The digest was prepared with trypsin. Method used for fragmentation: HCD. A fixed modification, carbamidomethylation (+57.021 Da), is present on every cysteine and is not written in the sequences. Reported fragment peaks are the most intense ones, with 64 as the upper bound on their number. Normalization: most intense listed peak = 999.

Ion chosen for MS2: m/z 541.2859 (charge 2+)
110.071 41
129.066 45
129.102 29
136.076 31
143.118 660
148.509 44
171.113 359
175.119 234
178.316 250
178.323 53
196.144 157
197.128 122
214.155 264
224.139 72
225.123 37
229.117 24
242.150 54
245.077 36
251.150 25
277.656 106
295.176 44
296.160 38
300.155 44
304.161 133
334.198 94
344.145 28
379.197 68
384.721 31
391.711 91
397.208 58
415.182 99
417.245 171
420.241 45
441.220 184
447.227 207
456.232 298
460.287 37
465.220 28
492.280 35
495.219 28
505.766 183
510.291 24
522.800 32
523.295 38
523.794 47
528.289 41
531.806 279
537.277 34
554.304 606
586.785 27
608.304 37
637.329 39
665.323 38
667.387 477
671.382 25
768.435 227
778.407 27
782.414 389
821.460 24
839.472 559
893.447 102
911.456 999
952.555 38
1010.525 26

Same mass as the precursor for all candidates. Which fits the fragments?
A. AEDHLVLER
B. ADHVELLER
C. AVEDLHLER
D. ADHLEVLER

Answer C: AVEDLHLER.

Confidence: confident, 99%
Interpreted peaks: 110.071 is imm. H; 143.118 is a2+; 171.113 is b2+; 175.119 is y1+; 229.117 is internal VE; 245.077 is internal ED; 251.150 is internal LH; 277.656 is y4++; 300.155 is b3+; 304.161 is y2+; 334.198 is y5++; 344.145 is internal VED; 391.711 is y6++; 415.182 is b4+; 417.245 is y3+; 447.227 is y7-H2O++; 456.232 is y7++; 495.219 is internal EDLH; 505.766 is y8++; 537.277 is y4-NH3+; 554.304 is y4+; 637.329 is a6+; 665.323 is b6+; 667.387 is y5+; 778.407 is b7+; 782.414 is y6+; 893.447 is y7-H2O+; 911.456 is y7+; 1010.525 is y8+
Likely interfering peptide: QIATLLHER, charge 2, m/z 540.81; its peaks: 242.150 is b2+; 441.220 is y3+; 768.435 is y6+; 839.472 is y7+; 952.555 is y8+